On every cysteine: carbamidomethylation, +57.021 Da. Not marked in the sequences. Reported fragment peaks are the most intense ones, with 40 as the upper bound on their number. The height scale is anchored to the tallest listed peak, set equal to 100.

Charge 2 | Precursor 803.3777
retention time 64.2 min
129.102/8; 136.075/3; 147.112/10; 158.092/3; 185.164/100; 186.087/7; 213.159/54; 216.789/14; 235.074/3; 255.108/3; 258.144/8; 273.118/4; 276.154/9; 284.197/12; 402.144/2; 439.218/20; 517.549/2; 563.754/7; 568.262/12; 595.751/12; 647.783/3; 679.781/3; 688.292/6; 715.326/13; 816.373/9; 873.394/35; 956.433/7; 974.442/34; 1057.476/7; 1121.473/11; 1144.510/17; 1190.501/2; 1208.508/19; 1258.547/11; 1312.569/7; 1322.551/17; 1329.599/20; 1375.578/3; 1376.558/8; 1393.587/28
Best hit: VIANSM[Oxidation]TGTFEYEK 0.99
Theoretical neutral mass: 1604.7392 Da; Matched intensity: 89%; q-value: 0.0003; Order taken from the database: V1-I2
Fragment ions: y1-H2O (129.10), Imm-Y (136.08), y1 (147.11), internal AN-CO (158.09), a2 (185.16), internal AN (186.09), b2 (213.16), internal SM[Oxidation] (235.07), internal ANS-H2O (255.11), y2-H2O (258.14), internal ANS (273.12), y2 (276.15), b3 (284.20), y3 (439.22), y4 (568.26), y10-H2O++ (595.75), y12-H2O++ (688.29), y5 (715.33), y6 (816.37), y7 (873.39), y8-H2O (956.43), y8 (974.44), y9-CH4SO (1057.48), y9 (1121.47), y10-CH4SO (1144.51), y10-H2O (1190.50), y10 (1208.51), y11-CH4SO (1258.55), y11 (1322.55), y12-H2O (1375.58), y12-NH3 (1376.56), y12 (1393.59)

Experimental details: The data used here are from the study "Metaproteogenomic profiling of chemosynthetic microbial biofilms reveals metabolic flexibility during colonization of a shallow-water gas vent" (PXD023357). Sample details: organism: microbial mat metagenome (Epsilon- and Gammaproteobacteria); material: filamentous microbial biofilm; setting: shallow-water marine gas vent, about 3 m depth; extract: total protein, Laemmli buffer and urea, in-gel trypsin digest; method: label-free nanoLC-MS/MS, C18, Q Exactive HF, data-dependent acquisition. Proteolysis: trypsin.